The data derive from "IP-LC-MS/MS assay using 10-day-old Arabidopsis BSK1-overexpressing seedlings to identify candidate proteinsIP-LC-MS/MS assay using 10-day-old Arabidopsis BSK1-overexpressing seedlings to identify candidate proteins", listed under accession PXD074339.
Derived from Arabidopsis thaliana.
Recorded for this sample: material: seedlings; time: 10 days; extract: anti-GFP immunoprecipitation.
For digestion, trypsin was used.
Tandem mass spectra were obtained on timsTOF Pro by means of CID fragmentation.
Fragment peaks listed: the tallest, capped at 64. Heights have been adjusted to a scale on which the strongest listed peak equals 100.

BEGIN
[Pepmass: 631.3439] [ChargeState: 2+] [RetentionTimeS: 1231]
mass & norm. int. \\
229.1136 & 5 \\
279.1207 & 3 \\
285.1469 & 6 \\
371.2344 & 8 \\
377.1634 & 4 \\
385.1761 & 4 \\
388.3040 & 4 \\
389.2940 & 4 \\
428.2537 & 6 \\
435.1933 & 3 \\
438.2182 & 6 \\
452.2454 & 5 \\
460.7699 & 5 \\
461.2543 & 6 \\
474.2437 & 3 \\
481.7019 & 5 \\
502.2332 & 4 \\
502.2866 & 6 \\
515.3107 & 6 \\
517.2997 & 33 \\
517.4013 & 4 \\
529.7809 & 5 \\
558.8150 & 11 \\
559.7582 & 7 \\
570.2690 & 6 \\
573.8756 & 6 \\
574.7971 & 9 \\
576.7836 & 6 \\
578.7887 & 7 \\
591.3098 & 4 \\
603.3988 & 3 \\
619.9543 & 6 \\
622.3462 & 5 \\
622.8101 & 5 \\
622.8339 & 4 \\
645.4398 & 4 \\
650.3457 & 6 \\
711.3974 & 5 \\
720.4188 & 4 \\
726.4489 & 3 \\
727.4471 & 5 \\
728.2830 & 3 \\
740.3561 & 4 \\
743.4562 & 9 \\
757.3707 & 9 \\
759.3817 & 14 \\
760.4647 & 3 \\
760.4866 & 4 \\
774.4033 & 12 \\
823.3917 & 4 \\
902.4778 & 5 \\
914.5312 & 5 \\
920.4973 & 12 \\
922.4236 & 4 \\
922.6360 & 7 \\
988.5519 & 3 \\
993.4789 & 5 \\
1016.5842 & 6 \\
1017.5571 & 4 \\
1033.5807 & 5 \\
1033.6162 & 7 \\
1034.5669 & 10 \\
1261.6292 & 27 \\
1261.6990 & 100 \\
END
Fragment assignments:
y5 645.4398
y6 760.4647
y7 920.4973
y8 1033.5807
y8^2 517.2997
b4 502.2332
y7-H2O 902.4778
a4 474.2437
precursor-H2O^2 622.3462
precursor-NH3^2 622.8339
precursor 1261.6990
Suggested sequence: DILC[Carbamidomethyl]DEKLKK [90%]
Modifications: carbamidomethylation on C4 | Theoretical neutral mass: 1260.6748 Da | Precursor error: -1.2 ppm | Intensity explained: 36% | Bonds covered: 4 of 9 | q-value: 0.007 | Measured neutral mass: 1260.673 Da | Residues the ladder does not order: D1-I2, E6-K10